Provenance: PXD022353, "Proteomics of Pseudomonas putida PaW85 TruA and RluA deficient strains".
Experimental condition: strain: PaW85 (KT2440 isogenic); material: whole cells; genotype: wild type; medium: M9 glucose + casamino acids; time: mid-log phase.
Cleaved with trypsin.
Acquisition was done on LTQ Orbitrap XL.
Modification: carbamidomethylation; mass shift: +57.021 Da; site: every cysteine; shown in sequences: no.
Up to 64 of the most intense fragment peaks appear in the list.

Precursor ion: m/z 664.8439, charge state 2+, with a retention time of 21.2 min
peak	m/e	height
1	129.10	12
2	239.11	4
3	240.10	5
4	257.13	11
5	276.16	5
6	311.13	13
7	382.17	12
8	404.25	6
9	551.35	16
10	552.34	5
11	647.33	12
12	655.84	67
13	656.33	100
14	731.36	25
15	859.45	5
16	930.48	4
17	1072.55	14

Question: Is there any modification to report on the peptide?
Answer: No modifications to list.

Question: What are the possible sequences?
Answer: QQAAAKPDDKEK (confident)

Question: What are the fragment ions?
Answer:
ion	m/z
y2	276.16
y3	404.25
y6	731.36
y7	859.45
y8	930.48
y10	1072.55
b2	257.13
y1-H2O	129.10
b2-H2O	239.11
b2-NH3	240.10
b3-NH3	311.13
b4-NH3	382.17
parent-H2O^2	655.84
parent-NH3^2	656.33

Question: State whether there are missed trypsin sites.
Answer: Missed sites: 1, after K10.